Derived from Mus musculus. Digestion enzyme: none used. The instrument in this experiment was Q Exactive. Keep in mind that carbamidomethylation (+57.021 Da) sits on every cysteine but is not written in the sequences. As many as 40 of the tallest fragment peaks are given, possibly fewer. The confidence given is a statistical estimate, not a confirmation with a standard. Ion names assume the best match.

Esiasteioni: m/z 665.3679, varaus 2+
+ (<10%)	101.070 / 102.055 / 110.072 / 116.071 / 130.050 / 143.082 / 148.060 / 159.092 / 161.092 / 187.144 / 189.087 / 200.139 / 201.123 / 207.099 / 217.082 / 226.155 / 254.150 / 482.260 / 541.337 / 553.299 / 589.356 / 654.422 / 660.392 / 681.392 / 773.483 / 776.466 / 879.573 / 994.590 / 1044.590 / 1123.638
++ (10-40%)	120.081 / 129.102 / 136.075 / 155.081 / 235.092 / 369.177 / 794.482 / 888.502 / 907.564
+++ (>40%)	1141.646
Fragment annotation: {"148.060": "y1", "235.092": "y2", "589.356": "y5", "660.392": "y6", "773.483": "y7", "888.502": "y8", "1044.590": "y10", "1141.646": "y11", "189.087": "b2", "130.050": "y1-H2O", "217.082": "y2-H2O", "1123.638": "y11-H2O", "161.092": "a2", "155.081": "internal-PG", "200.139": "internal-AK", "201.123": "internal-LS", "254.150": "internal-PGV", "369.177": "internal-PGVD", "482.260": "internal-PGVDL", "553.299": "internal-PGVDLA", "102.055": "immonium E"}
Potential peptides:
1) STPGVDLAKILSE (almost certain)
Precursor mass error: +1.9 ppm | Measured neutral mass: 1328.721 Da | Order not shown by the fragments: S1-T2, G4-V5, K9-L11